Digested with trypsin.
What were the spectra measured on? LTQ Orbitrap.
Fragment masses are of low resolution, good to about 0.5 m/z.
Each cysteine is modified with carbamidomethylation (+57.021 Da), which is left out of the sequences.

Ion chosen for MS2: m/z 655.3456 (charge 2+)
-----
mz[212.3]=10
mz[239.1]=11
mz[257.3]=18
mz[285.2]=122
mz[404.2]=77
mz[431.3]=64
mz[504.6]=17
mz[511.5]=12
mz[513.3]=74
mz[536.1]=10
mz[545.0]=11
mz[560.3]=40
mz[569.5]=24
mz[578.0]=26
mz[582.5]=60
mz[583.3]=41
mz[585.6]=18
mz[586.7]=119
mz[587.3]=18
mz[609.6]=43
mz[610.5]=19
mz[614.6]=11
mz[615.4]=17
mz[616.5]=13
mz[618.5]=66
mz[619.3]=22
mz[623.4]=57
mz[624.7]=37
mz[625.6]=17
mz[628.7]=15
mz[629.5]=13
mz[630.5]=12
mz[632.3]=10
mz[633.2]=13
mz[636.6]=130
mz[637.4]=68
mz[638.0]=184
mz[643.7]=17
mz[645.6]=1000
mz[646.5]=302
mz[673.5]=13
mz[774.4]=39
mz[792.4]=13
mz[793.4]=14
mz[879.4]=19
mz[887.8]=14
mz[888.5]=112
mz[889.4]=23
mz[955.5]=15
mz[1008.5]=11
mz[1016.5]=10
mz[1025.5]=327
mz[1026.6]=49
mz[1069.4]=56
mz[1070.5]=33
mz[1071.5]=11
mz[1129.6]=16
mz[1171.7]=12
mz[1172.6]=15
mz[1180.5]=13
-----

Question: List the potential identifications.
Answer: {"HFHNTLEHLR[Label:13C(6)]": "almost certain"}

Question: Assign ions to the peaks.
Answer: y3 at 431.3, y4 at 560.3, y6 at 774.4, y7 at 888.5, y8 at 1025.5, y8 2+ at 513.3, y9 2+ at 586.7, b2 at 285.2, y9-H2O 2+ at 578.0, b3-H2O at 404.2, y7 isotope at 889.4, y8 isotope at 1026.6

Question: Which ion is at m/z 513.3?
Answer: The peak at m/z 513.3 comes from y8 2+, that is, the last 8 residues (HNTLEHLR), charge 2+.

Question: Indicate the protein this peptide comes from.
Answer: Vacuolar protein sorting-associated protein 35 (Vps35, Q9EQH3), residues 769 to 778.